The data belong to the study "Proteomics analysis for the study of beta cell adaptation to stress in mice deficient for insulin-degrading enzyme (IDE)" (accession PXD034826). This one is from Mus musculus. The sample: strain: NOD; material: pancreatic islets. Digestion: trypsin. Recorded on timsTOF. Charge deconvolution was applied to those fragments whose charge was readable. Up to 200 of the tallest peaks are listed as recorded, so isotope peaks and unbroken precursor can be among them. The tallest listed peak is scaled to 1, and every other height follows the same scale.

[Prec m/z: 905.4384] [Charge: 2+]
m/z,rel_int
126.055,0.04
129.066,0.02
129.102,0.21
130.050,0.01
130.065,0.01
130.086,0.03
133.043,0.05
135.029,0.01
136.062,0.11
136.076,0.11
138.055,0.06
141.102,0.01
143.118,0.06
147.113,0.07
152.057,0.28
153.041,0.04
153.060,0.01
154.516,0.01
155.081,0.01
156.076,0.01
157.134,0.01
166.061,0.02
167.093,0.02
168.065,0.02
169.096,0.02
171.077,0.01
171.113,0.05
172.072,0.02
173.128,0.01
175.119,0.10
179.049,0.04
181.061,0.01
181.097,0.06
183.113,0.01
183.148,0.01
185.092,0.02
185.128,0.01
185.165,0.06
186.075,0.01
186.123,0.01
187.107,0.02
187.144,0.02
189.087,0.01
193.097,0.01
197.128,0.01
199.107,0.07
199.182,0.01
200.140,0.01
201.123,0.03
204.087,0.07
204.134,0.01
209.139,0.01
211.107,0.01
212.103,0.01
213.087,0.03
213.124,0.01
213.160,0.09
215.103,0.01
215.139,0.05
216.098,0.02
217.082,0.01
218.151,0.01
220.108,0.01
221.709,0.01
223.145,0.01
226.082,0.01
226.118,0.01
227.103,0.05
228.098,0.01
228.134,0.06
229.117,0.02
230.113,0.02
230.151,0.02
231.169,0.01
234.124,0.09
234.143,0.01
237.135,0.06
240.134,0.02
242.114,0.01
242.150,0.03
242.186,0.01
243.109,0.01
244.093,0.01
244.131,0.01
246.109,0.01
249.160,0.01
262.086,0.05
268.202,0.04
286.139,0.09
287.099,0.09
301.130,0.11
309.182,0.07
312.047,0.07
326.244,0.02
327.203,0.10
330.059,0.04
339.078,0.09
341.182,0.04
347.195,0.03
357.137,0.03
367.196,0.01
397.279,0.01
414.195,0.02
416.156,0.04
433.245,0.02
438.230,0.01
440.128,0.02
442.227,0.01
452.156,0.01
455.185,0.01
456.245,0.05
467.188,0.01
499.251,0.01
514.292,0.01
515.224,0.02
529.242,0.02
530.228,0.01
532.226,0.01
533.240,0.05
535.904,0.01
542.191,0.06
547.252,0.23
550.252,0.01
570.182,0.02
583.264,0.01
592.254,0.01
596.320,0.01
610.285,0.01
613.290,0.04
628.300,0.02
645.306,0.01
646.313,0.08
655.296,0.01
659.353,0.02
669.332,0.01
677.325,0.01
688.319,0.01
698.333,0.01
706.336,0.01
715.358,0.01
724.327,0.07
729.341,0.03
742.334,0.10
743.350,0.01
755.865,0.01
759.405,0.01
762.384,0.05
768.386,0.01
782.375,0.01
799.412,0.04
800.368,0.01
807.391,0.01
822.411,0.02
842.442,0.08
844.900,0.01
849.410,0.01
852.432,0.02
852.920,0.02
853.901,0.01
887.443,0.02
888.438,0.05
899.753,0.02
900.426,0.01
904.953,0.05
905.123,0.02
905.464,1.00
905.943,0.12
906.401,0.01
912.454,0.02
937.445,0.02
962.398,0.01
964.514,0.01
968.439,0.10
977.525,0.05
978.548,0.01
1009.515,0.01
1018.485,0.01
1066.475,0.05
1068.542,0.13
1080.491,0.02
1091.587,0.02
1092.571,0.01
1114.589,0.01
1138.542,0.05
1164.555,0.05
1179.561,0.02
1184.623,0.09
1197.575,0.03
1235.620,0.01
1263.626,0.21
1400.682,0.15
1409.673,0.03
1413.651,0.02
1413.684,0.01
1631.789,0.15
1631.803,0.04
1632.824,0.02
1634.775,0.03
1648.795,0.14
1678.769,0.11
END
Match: [Carbamidomethyl]-GGDPTKEPEPVVHYDI
Reliability: 70%
Neutral mass: 1808.862 Da
Matched peaks: 136.076 = imm. Y | 172.072 = b2 | 229.117 = y2-H2O | 287.099 = b3 | 327.203 = int. PTK | 416.156 = int. HYD | 442.227 = int. DPTK | 456.245 = int. PTKE | 467.188 = b5-H2O | 515.224 = int. VHYD | 529.242 = y4-H2O | 533.240 = b10²⁺ | 547.252 = y4 | 596.320 = int. PVVHY | 613.290 = b6 | 628.300 = y5-H2O | 646.313 = y5 | 659.353 = int. PEPVVH | 724.327 = b7-H2O | 742.334 = b7 | 762.384 = y13²⁺ | 782.375 = b14²⁺ | 842.442 = y7 | 968.439 = b9 | 1068.542 = y9 | 1164.555 = b11 | 1179.561 = y10-H2O | 1197.575 = y10 | 1235.620 = a12 | 1263.626 = b12 | 1400.682 = b13 | 1409.673 = y12-NH3 | 1678.769 = b15